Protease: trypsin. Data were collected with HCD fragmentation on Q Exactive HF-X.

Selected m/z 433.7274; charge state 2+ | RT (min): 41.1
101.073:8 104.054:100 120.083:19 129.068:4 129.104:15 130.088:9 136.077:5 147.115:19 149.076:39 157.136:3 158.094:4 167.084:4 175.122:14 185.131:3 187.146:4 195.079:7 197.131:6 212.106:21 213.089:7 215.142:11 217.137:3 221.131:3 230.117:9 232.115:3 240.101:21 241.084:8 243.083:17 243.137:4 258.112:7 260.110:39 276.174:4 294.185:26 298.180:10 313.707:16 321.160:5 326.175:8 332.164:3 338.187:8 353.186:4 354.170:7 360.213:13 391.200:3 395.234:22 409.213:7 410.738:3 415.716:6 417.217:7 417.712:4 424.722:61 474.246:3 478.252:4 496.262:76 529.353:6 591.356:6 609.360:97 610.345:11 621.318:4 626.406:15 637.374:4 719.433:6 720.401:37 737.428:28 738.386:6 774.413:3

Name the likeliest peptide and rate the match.
QTIDAYR, probability 98%

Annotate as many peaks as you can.
- 424.722: parent-H2O²⁺
- 212.106: b2-H2O
- 175.122: y1
- 230.117: b2
- 326.175: b3-NH3
- 338.187: y2
- 101.073: a1
- 213.089: b2-NH3
- 738.386: y6
- 136.077: Imm-Y
- 321.160: y2-NH3
- 158.094: y1-NH3

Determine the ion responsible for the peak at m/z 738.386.
m/z: 738.386 | Ion: y6 | Description: the last 6 residues (TIDAYR), charge 1+

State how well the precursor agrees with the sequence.
The deviation from the calculated m/z of 433.7220 is +12.5 ppm.